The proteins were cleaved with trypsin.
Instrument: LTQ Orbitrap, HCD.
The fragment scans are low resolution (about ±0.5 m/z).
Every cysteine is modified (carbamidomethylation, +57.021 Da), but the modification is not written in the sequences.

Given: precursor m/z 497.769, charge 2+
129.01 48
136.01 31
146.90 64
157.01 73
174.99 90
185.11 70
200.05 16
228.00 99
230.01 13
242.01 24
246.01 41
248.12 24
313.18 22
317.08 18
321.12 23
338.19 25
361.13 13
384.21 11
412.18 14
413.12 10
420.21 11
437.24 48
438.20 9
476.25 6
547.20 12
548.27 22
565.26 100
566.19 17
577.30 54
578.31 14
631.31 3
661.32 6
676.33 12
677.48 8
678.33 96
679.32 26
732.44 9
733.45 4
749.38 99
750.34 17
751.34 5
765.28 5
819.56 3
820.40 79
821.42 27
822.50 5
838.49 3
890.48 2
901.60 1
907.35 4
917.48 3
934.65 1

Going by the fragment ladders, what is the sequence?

The precursor sits at m/z 497.769 with charge 2+, so the neutral mass is 993.523 Da.

y series read C-terminus first; origin at water plus a proton (19.018):
y2 338.19: +319.17 = a mass that would fit R + Y
y3 437.24: +99.05 = V
y4 565.26: +128.02 = K/Q
y5 678.33: +113.07 = L/I
y6 749.38: +71.05 = A
y7 820.40: +71.02 = A
y8 907.35: +86.95 = S
What remains between the final y ion and the whole peptide (MH+)? 87.18 = S

The b series goes from the N-terminus, and its starting value is a proton (1.007):
b? 246.01: +245.00 = a mass that would fit M + N
b? 317.08: +71.07 = A

So far the sequence reads SSAAL(K/Q)V[319.17], with masses in place of the unread parts. Mass does not tell L from I, so L stands for either.

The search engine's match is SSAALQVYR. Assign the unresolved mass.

Gap 319.17 -> YR (319.164)
Calculated mass 993.524 Da; observed 993.523 Da.

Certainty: almost certain, 99%
Fragment annotation:
565.26,y4
228.00,b3-18
749.38,y6
678.33,y5
174.99,b2 or y1
820.40,y7
157.01,b2-18 or y1-18
146.90,a2
437.24,y3
246.01,b3
136.01,imm(Y)
821.42,y7+i
679.32,y5+i
338.19,y2
321.12,y2-17
548.27,y4-17
317.08,b4
566.19,y4+i
750.34,y6+i
412.18,b5-18
547.20,y4-18
420.21,y3-17
732.44,y6-17
438.20,y3+i
661.32,y5-17
733.45,y6-17+i
907.35,y8
890.48,y8-17